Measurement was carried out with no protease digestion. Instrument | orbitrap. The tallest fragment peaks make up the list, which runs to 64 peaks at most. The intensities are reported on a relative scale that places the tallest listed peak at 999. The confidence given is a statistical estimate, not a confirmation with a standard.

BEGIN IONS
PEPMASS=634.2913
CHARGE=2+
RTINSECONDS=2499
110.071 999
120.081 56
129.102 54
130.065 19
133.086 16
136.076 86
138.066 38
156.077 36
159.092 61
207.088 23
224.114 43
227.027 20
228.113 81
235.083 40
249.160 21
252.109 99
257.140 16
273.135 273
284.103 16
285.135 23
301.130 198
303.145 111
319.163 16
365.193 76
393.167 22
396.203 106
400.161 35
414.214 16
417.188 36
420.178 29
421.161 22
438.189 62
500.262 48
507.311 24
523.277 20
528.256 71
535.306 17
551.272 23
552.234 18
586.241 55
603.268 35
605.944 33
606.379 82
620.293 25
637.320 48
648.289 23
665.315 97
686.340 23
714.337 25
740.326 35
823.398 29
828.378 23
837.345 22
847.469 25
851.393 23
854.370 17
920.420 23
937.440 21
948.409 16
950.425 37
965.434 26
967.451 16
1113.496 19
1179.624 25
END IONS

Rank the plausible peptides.
1) HYLNHWNHF [99%]

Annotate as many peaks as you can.
303.145	y2 +HF
417.188	y3 +N
603.268	y4 +W
740.326	y5 +H
854.370	y6 +N
967.451	y7 +L
301.130	b2 +HY
414.214	b3 +L
528.256	b4 +N
665.315	b5 +H
851.393	b6 +W
965.434	b7 +N
285.135	y2-H2O
400.161	y3-NH3
586.241	y4-NH3
837.345	y6-NH3
950.425	y7-NH3
1113.496	y8-NH3
396.203	b3-H2O
648.289	b5-NH3
948.409	b7-NH3
273.135	a2
500.262	a4
637.320	a5
823.398	a6
937.440	a7
224.114	int NH-CO
252.109	int NH
365.193	int LNH
438.189	int NHW
551.272	int LNHW
552.234	int NHWN
110.071	imm(H)
120.081	imm(F)
136.076	imm(Y)
159.092	imm(W)